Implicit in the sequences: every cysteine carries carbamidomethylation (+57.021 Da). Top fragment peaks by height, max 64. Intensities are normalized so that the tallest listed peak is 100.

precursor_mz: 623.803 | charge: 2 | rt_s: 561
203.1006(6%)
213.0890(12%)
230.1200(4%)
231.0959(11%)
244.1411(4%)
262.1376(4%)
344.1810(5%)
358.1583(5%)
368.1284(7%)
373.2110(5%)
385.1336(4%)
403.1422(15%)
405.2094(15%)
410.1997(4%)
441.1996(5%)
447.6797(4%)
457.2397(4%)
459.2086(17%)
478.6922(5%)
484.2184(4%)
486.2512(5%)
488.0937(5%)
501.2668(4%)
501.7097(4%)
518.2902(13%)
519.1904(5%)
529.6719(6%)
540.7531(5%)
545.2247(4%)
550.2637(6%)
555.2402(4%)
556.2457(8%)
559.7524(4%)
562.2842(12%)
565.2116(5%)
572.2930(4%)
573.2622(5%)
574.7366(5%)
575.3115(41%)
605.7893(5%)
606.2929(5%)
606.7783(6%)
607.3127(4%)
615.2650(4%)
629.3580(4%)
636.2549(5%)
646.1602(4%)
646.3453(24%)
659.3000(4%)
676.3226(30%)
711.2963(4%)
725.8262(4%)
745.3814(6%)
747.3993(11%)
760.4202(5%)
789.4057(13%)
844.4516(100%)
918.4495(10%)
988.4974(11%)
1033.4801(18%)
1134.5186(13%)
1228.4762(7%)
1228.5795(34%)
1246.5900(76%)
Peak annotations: 405.2094 y(3) | 518.2902 y(4) | 575.3115 y(5) | 646.3453 y(6) | 747.3993 y(7) | 844.4516 y(8) | 988.4974 y(10) | 403.1422 b(4) | 501.2668 y(4)-NH3 | 457.2397 y(9)-H2O 2+ | 486.2512 y(10)-NH3 2+ | 550.2637 y(11)-H2O 2+ | 385.1336 b(4)-H2O | 711.2963 b(8)-H2O | 231.0959 a(2) | 1246.5900 precursor | 344.1810 internal ITE
Sequence: EEGSPTAGITER
ID confidence: very likely
Modified residues: none; Calculated monoisotopic mass: 1245.5837 Da; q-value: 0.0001; Species: Saccharomyces cerevisiae; Precursor neutral mass: 1245.591 Da; Residues whose order the peaks leave open: G3-S4, T10-R12

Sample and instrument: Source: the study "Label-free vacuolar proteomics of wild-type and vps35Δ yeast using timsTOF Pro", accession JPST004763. The specimen is from Saccharomyces cerevisiae. Vacuoles were isolated from wild-type and vps35 deletion Saccharomyces cerevisiae grown to stationary phase and analysed by label-free proteomics. The aim was to identify retromer cargoes that accumulate in vacuoles when the retromer subunit Vps35 is missing. Isolated vacuoles digested with the iST kit; label-free DDA-PASEF on a timsTOF Pro; searched against UniProt yeast with PEAKS Studio X at 1% FDR. The sample: strain: BY4741; material: isolated vacuoles; genotype: vps35 deletion; time: stationary phase. The proteins had been digested by trypsin. The experiment used timsTOF Pro as its mass spectrometer.